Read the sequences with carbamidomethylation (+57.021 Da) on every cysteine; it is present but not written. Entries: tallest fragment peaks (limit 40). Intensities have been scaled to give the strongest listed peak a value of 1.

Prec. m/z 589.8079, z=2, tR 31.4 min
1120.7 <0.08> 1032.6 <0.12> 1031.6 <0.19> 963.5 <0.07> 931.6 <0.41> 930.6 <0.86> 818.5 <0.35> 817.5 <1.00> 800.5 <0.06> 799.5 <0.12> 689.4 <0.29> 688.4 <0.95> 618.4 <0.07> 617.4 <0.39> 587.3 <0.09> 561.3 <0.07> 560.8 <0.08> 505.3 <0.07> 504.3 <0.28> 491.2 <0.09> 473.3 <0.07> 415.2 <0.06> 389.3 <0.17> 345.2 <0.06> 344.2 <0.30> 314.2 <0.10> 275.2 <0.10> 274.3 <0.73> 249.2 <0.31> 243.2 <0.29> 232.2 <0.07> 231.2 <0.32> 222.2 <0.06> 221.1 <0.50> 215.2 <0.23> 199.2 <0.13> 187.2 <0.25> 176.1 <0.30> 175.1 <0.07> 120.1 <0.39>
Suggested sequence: FTLEAIDDVR
Chance of being right: 99%
PTMs: none
Explained intensity: 76%
Cleavages seen: 9 of 9
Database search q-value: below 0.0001
Species: Nitrosopumilus maritimus
Identified fragments: 175.1 [y1], 221.1 [a2], 231.2 [b2-H2O], 249.2 [b2], 274.3 [y2], 344.2 [b3-H2O], 389.3 [y3], 473.3 [b4-H2O], 491.2 [b4], 504.3 [y4], 505.3 [y4 isotope], 617.4 [y5], 618.4 [y5 isotope], 688.4 [y6], 689.4 [y6 isotope], 799.5 [y7-H2O], 817.5 [y7], 818.5 [y7 isotope], 930.6 [y8], 931.6 [y8 isotope], 1031.6 [y9], 1032.6 [y9 isotope]

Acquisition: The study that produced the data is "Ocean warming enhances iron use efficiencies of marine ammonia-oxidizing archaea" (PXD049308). The sample was obtained from Nitrosopumilus maritimus SCM1. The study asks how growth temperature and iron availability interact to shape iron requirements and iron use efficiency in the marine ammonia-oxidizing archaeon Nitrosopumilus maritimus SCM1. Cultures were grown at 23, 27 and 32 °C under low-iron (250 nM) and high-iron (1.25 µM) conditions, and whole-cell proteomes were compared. Conditions of this sample: strain: SCM1; material: whole cells; medium: trace metal clean medium with 1 mM ammonia. Digestion of the proteins employed trypsin. Spectrometer: Orbitrap Fusion. Fragments were measured at unit resolution, so match them within 0.5 m/z.